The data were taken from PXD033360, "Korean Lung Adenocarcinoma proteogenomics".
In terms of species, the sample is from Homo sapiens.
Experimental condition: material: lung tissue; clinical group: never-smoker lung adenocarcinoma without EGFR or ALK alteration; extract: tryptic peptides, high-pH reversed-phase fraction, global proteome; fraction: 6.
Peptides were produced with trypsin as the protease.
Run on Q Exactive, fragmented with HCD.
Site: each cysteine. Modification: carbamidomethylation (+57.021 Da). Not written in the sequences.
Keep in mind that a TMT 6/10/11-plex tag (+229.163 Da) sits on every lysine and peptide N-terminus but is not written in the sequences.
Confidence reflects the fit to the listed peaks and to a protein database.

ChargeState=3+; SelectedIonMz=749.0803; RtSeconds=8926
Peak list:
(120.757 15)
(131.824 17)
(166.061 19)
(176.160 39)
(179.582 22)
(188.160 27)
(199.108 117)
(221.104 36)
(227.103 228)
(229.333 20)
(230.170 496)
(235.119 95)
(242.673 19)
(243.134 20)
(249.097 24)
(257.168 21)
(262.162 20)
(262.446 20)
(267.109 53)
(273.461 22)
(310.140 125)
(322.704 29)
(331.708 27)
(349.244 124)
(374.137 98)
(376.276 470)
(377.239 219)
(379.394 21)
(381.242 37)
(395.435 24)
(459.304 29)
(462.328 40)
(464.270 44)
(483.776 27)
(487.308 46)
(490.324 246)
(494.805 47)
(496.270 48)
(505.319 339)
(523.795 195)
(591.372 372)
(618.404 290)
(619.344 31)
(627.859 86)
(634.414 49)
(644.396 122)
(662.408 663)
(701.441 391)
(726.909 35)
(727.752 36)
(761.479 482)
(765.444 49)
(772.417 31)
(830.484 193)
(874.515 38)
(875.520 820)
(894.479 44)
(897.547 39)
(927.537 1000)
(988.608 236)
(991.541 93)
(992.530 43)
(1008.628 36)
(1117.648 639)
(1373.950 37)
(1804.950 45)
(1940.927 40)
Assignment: FLTAVNLEHPEM(ox)LEK
How sure: firm
PTMs: oxidation on M12 | Elemental formula: C96[13C]8H167N21[15N]2O29S | Monoisotopic mass: 2244.2230 Da | Precursor mass error: -1.7 ppm | Share of listed intensity explained: 87% | From protein: Glutathione S-transferase kappa 1 (GSTK1, Q9Y2Q3) | Organism: Homo sapiens | Neutral mass: 2244.219 Da
Ion assignments: y1 = 376.276, y2 = 505.319, y3 = 618.404, y4 = 765.444, y5 = 894.479, y6 = 991.541, y6(2+) = 496.270, b1 = 377.239, b2 = 490.324, b3 = 591.372, b4 = 662.408, b5 = 761.479, b6 = 875.520, b7 = 988.608, b8 = 1117.648, b9(2+) = 627.859, y2-18 = 487.308, y4-64 = 701.441, y5-64 = 830.484, y6-64 = 927.537, y6-64(2+) = 464.270, b4-18 = 644.396, b9-17(2+) = 619.344, a1 = 349.244, a2 = 462.328, a4 = 634.414, prec-64(3+) = 727.752, internal PE-28 = 199.108, internal PE = 227.103, internal HP = 235.119, internal LE = 243.134, internal EH-18 = 249.097, internal EH = 267.109, internal PEM(ox) = 374.137, intact tag = 230.170